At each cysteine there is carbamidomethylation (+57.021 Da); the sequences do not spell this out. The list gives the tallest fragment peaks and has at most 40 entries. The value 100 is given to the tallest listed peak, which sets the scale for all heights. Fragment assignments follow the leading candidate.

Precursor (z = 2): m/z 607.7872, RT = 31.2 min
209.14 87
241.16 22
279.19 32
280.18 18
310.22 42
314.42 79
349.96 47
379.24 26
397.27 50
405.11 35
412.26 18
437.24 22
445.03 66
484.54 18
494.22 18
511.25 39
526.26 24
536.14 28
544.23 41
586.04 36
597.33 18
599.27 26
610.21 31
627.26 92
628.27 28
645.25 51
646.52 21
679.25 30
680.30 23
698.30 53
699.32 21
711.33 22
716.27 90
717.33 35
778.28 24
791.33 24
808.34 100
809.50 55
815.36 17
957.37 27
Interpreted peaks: y3+ 437.24, y5+ 679.25, y7+ 957.37, b4+ 536.14, b6+ 778.28, b2-NH3+ 241.16
Leading candidate: TRYDLEMMR
Est. probability: 90%
Modified residues: none
Formula: C50H83N15O16S2
Calculated mass: 1213.5584 Da
Mass error: +1.2 ppm
Intensity explained: 10%
Cleavages seen: 3 of 8
Order not shown by the fragments: T1-R2, Y3-D4, L5-E6, M7-R9

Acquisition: The sample was taken from Bacillus subtilis subsp. subtilis NCIB 3610 = ATCC 6051 = DSM 10. Recorded for this sample: strain: NCIB 3610; material: pellicle biofilm cells; time: 32 h. Proteins were subjected to digestion with trypsin. Fragmentation was done with HCD. Fragment tolerance: 0.5 m/z.